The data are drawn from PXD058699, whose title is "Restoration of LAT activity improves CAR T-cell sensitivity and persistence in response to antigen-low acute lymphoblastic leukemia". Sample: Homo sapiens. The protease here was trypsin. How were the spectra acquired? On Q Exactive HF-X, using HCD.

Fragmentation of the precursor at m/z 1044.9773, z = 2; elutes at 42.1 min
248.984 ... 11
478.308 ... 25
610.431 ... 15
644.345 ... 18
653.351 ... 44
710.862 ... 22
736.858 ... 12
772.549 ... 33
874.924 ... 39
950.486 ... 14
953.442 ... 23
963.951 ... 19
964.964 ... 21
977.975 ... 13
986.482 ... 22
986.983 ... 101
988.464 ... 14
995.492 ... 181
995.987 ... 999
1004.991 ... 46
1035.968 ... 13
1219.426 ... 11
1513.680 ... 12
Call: LEMQS[Phospho]DEEC[Carbamidomethyl]DR[Label:13C(6)]K[Label:2H(4)]PLSR[Label:13C(6)] (confidence 90%)
PTMs: phosphorylation on S5, carbamidomethylation on C9, a heavy SILAC label on R11, a SILAC label on K12 and a heavy SILAC label on R16
Formula: C67[13C]12H130[2H]4N25O34PS2
Mass error: +2.0 ppm
Measured neutral mass: 2087.940 Da
Order taken from the database: L1-S5, E7-D10, P13-R16
Explained peaks: 478.308 [y4], 610.431 [y5], 644.345 [y10-18^2], 653.351 [y10^2], 710.862 [y11^2], 772.549 [y6], 874.924 [y14-98^2], 995.987 [precursor-98^2], 1035.968 [precursor-18^2], 1219.426 [b10-98], 1513.680 [b12-98]